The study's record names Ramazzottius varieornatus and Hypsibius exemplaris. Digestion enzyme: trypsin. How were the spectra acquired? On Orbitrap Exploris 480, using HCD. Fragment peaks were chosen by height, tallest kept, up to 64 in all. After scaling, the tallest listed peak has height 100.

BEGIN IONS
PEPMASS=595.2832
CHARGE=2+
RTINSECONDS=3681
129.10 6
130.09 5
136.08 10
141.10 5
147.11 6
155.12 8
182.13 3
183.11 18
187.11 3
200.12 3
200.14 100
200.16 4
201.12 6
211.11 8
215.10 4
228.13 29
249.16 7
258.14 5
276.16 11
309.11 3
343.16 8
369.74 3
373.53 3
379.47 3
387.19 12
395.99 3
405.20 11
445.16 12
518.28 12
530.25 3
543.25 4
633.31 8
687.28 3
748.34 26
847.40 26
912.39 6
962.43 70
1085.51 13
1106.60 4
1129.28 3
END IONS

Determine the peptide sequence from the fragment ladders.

The precursor m/z of 595.2832 at charge 2+ translates to a neutral mass of 1188.552 Da.

With water plus a proton (19.018) as the starting point, the y ladder from the C-terminus reads:
y1 147.11: +128.09 = K
y2 276.16: +129.05 = E
y3 405.20: +129.04 = E
y4 518.28: +113.08 = L/I
y5 633.31: +115.03 = D
y6 748.34: +115.03 = D
y7 847.40: +99.06 = V
y8 962.43: +115.03 = D
From the end of the y ladder to the whole peptide (MH+): 227.13 = tentatively A + R, or L/I + N, or Q + V, order unknown

From the N-terminus, the b series, with one proton (1.007) as its origin:
b2 228.13: +227.12 = tentatively A + R, or L/I + N, or Q + V, order unknown
b3 343.16: +115.03 = D

From these steps alone: <227.12>DVDDLEEK. I and L are not distinguished.

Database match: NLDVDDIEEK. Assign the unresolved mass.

227.12 = NL (calculated 227.127)
The whole peptide comes to 1188.551 Da, against 1188.552 measured.

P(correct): 99%
Marked peaks: 147.11 y1, 276.16 y2, 405.20 y3, 518.28 y4, 633.31 y5, 748.34 y6, 847.40 y7, 962.43 y8, 228.13 b2, 343.16 b3, 129.10 y1-H2O, 130.09 y1-NH3, 258.14 y2-H2O, 387.19 y3-H2O, 211.11 b2-NH3, 200.14 a2, 187.11 internal DV-CO, 215.10 internal DV, 445.16 internal DVDD